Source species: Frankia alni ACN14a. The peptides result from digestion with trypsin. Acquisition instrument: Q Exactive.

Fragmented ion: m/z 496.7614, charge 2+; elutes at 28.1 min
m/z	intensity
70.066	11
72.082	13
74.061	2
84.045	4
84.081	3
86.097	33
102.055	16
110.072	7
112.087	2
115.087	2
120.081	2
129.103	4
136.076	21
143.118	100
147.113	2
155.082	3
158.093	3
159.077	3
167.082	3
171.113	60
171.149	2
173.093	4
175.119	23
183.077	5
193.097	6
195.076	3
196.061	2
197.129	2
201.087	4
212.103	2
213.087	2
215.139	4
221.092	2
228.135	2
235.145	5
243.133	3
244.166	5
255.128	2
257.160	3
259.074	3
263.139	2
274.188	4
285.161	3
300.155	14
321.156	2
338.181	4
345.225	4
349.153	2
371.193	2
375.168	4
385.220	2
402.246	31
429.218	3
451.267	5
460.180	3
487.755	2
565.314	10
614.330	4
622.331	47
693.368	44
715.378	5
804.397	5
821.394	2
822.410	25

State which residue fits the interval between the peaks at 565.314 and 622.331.
The residue mass of glycine (G) is 57.021, which matches the gap of 57.017.

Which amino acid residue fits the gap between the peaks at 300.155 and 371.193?
Gap: 71.038 | Match: alanine (A) | Residue mass: 71.037

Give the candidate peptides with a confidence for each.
{"GLEAGYGAVR": 0.99}

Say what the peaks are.
143.118: a2 | 171.113: b2 | 622.331: y6 | 693.368: y7 | 86.097: imm L/I | 402.246: y4 | 822.410: y8 | 175.119: y1 | 136.076: imm Y | 102.055: imm E | 300.155: b3 | 72.082: imm V | 565.314: y5 | 193.097: int(GY-CO) | 804.397: y8-H2O | 183.077: int(EA-H2O) | 84.045: imm E-H2O | 274.188: y2 | 173.093: int(EA-CO) | 215.139: int(LE-CO) | 345.225: y3 | 201.087: int(EA) | 257.160: y2-NH3 | 243.133: int(LE) | 158.093: y1-NH3 | 487.755: prec-H2O 2+ | 112.087: imm R-NH3 | 349.153: int(AGYG) | 371.193: b4 | 221.092: int(GY) | 228.135: int(GAV) | 385.220: y4-NH3